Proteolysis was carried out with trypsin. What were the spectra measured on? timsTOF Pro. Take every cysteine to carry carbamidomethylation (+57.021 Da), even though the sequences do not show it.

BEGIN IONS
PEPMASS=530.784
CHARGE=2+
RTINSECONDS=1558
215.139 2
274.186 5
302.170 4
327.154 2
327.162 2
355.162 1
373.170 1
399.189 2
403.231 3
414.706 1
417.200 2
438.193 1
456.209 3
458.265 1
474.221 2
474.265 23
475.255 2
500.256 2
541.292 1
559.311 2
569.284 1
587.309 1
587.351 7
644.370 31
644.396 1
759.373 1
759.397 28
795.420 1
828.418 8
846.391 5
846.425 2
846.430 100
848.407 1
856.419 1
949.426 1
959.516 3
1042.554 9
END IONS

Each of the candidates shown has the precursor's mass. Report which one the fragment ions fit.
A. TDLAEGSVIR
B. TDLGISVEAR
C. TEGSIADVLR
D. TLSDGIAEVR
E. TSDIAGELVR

Candidate D: TLSDGIAEVR.

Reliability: high, 99%
Annotation: b2 at 215.139; y2 at 274.186; b3 at 302.170; internal LSDG at 373.170; b4-H2O at 399.189; y3 at 403.231; b4 at 417.200; b5-H2O at 456.209; b5 at 474.221; y4 at 474.265; a6 at 559.311; b6-H2O at 569.284; b6 at 587.309; y5 at 587.351; y6 at 644.370; y7 at 759.397; y8-H2O at 828.418; y8 at 846.430; y9 at 959.516